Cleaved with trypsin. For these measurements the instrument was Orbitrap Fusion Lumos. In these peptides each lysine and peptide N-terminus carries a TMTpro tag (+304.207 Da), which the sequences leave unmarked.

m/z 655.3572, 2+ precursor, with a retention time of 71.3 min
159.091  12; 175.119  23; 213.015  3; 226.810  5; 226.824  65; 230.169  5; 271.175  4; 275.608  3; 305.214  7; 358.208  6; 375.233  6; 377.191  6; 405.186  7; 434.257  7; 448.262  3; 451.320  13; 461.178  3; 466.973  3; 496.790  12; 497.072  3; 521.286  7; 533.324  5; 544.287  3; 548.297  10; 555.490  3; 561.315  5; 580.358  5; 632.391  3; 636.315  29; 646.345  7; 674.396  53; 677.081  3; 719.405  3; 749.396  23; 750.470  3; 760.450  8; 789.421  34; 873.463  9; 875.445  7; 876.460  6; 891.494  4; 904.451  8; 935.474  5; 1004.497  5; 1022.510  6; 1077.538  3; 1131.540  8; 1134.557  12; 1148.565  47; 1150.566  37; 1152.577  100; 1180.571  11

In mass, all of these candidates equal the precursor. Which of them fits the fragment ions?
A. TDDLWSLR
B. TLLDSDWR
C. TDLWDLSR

Candidate A. For the b and y ions, the match counts are 11 for A, 2 for B and 6 for C.

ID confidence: 0.99
Peak labels: 674.396: y5, 789.421: y6, 636.315: b3, 749.396: b4, 175.119: y1, 159.091: immonium W, 904.451: y7, 646.345: prec-18(2+), 521.286: b2, 305.214: whole tag, 358.208: y3-17, 1022.510: b6, 375.233: y3, 1004.497: b6-18, 935.474: b5, 561.315: y4, 271.175: y2-17, 544.287: y4-17